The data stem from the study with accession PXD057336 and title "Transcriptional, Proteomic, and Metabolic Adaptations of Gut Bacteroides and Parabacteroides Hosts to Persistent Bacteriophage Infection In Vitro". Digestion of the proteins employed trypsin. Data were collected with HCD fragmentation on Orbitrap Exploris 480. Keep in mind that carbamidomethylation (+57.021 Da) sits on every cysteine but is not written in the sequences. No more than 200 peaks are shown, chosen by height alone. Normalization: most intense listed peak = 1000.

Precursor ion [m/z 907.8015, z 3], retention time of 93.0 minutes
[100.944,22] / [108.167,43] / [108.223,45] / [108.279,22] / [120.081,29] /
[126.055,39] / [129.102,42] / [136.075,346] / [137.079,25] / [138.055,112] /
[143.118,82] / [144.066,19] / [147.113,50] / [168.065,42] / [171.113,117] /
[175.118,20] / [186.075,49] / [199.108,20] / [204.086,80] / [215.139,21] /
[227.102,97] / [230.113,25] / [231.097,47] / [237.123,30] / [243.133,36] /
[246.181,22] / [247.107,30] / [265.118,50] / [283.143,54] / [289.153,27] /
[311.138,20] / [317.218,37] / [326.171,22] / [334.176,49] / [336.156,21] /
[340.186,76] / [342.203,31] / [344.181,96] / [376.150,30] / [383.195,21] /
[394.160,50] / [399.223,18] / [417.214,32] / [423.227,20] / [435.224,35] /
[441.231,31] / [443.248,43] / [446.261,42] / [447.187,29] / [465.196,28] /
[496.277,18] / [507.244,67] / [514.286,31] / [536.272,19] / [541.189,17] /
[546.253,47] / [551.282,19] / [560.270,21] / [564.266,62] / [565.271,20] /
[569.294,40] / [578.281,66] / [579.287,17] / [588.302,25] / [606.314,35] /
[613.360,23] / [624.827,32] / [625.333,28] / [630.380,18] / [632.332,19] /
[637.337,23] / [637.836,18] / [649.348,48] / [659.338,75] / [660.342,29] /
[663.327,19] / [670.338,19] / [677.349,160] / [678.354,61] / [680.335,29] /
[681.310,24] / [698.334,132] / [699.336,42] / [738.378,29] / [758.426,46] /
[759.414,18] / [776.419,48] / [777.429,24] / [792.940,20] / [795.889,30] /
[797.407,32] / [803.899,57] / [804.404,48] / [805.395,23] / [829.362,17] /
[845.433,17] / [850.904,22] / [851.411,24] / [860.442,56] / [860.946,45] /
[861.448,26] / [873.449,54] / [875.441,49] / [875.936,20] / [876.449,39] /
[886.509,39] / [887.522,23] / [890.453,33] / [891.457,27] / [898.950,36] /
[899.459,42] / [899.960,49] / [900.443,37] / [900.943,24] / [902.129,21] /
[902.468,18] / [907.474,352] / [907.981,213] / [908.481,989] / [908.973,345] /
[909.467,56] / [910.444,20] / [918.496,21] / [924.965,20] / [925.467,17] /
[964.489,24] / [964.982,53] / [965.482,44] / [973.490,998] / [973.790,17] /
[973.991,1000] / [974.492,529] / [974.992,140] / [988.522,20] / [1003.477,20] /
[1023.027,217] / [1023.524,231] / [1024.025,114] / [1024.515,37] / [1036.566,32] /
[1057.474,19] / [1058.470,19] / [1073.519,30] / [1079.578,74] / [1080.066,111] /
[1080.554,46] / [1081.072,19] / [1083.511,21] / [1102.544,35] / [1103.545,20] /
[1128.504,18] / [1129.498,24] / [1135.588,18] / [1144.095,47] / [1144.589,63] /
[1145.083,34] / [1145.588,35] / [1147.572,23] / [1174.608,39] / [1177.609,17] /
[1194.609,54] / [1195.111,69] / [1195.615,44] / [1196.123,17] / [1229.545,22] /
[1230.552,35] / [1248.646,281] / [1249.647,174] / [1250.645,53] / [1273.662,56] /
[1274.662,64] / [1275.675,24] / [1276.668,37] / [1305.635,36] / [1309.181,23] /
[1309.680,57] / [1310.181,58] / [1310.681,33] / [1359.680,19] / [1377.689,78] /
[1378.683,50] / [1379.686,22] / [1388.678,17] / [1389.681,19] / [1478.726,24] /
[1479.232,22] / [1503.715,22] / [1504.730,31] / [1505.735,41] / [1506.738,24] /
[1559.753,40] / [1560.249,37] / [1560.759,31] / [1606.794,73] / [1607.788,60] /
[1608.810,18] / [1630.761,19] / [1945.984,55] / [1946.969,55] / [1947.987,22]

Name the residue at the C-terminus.
K, that is, lysine.

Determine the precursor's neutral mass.
It is 2720.383 Da, since (m/z − 1.00728) × 3 gives that value.

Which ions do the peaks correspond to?
147.11 y1
246.18 y2
317.22 y3
446.26 y4
630.38 y6
1036.57 y9
1248.65 y11
624.83 y11++
1377.69 y12
1505.74 y13
1606.79 y14
803.90 y14++
860.44 y15++
924.97 y16++
1945.98 y17
973.49 y17++
1023.03 y18++
1144.10 y20++
1194.61 y21++
171.11 b2
334.18 b3
435.22 b4
564.27 b5
677.35 b6
776.42 b7
129.10 y1-H2O
613.36 y6-NH3
1359.68 y12-H2O
964.49 y17-H2O++
964.98 y17-NH3++
417.21 b4-H2O
546.25 b5-H2O
659.34 b6-H2O
1073.52 b19-NH3++
143.12 a2
536.27 a5
902.13 p-NH3+++
199.11 int. PE-CO
215.14 int. IT
227.10 int. PE
230.11 int. TQ
231.10 int. TE
237.12 int. YT-CO
243.13 int. EL
247.11 int. YT-H2O
265.12 int. YT
326.17 int. VPE
336.16 int. AYT
340.19 int. PEI
342.20 int. ELV
344.18 int. TEL
376.15 int. PDY
394.16 int. YTE
441.23 int. PEIT
443.25 int. TELV
465.20 int. AYTE
507.24 int. YTEL
569.29 int. PEITQ
698.33 int. PEITQE
136.08 Imm-Y
137.08 Imm-Y iso1
565.27 b5 iso1
625.33 y11++ iso1
660.34 b6-H2O iso1
678.35 b6 iso1
699.34 int. PEITQE iso1
777.43 b7 iso1
804.40 y14++ iso1
860.95 y15++ iso1
861.45 y15++ iso2
902.47 p-NH3+++ iso1
925.47 y16++ iso1
965.48 y17-NH3++ iso1
973.99 y17++ iso1
974.49 y17++ iso2
974.99 y17++ iso3
1023.52 y18++ iso1
1024.03 y18++ iso2
1144.59 y20++ iso1
1145.08 y20++ iso2
1145.59 y20++ iso3
1195.11 y21++ iso1
1195.62 y21++ iso2
1196.12 y21++ iso3
1249.65 y11 iso1
1250.65 y11 iso2
1378.68 y12 iso1
1379.69 y12 iso2
1506.74 y13 iso1
1607.79 y14 iso1

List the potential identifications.
VAYTELVPEITQEPDYDKAIEAVK
Confidence: 0.99
Alternatives: none found

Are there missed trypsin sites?
1 found, after K18.

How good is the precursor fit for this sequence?
Calculated m/z: 907.8005; error: +1.1 ppm.

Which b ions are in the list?
b2, b3, b4, b5, b6 and b7.

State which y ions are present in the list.
y1, y2, y3, y4, y6, y9, y11, y12, y13, y14, y15, y16, y17, y18, y20 and y21.